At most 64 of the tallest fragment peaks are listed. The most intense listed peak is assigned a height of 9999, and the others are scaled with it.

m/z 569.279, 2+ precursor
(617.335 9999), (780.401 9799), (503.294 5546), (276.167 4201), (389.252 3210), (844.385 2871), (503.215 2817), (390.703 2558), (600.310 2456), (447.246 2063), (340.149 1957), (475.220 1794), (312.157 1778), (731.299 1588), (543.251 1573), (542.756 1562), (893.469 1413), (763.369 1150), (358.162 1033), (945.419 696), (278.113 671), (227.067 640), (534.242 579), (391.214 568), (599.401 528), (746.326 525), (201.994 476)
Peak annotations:
y2+ +TR 276.167
y3+ +L 389.252
y4+ +N 503.294
y5+ +N 617.335
y6+ +Y 780.401
y6++ 390.703
y7++ +I 447.246
b3+ +EDI 358.162
y5-NH3+ 600.310
y6-NH3+ 763.369
b2-H2O+ 227.067
b3-H2O+ 340.149
b4-H2O+ 503.215
b6-H2O+ 731.299
b7-H2O+ 844.385
internal YN 278.113
Best candidate: EDIYNNLTR
Assignment confidence: 99%
Bond coverage: 6 of 8
Source protein: Serine-repeat antigen protein 6 (SERA6, Q9TY96)
Residues: 444-452
Species: Plasmodium falciparum
Measured neutral mass: 1136.543 Da
Specificity: one end was not made by the enzyme

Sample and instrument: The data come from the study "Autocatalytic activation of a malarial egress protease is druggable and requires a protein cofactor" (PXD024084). Organism of origin: Plasmodium falciparum 3D7. Sample conditions: material: schizonts (in human erythrocytes); extract: anti-HA immunoprecipitate, SDS-PAGE gel band; fraction: gel band A. enzyme=trypsin. Peptides were fragmented with CID and the spectra were recorded on Orbitrap Fusion Lumos.